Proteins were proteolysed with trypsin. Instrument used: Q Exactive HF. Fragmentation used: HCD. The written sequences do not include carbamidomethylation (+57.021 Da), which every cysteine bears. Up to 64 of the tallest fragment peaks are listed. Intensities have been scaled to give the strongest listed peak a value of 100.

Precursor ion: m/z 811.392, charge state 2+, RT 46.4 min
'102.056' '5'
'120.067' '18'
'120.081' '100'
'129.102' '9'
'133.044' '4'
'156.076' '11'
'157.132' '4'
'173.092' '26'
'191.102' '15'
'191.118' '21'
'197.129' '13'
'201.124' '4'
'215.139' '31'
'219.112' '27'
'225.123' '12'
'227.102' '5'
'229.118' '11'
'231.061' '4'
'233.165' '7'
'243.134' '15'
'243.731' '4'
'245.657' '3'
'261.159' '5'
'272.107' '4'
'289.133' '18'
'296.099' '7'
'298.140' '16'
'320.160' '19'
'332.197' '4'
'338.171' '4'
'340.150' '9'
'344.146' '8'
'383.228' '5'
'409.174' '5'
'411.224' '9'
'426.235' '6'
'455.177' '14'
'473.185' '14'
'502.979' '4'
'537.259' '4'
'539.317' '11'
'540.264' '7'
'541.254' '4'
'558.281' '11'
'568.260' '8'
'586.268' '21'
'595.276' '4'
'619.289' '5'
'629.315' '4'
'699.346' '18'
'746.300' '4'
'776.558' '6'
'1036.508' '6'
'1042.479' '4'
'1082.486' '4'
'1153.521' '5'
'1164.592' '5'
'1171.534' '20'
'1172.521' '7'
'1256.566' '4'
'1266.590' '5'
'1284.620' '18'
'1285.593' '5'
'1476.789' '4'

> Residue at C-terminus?
Threonine, symbol T.

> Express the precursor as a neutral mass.
Evaluating 2 × (m/z − 1.00728) gives 1620.769 Da.

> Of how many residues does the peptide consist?
14 residues.

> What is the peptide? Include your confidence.
ELDDICKPEAIFAT
Confidence in the match: 99%

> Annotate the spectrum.
102.06 [a1] | 120.07 [y1] | 120.08 [immonium F] | 133.04 [immonium C(cam)] | 173.09 [y2-18] | 191.10 [y2] | 191.12 [int. FA-28] | 201.12 [int. LD-28] | 215.14 [a2] | 219.11 [int. FA] | 225.12 [b2-18] | 227.10 [int. PE] | 229.12 [int. LD] | 231.06 [int. DD] | 233.17 [int. IF-28] | 243.13 [b2] | 261.16 [int. IF] | 289.13 [int. CK] | 298.14 [int. PEA] | 320.16 [y3-18] | 332.20 [int. AIF] | 338.17 [y3] | 340.15 [b3-18] | 344.15 [int. LDD] | 411.22 [int. PEAI] | 426.24 [int. KPEA] | 455.18 [b4-18] | 473.19 [b4] | 568.26 [b5-18] | 586.27 [b5] | 746.30 [b6] | 1036.51 [y9] | 1082.49 [b9-18] | 1153.52 [b10-18] | 1171.53 [b10] | 1266.59 [b11-18] | 1284.62 [b11]

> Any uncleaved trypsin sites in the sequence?
No missed sites.

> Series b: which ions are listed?
b2, b4, b5, b6, b10 and b11.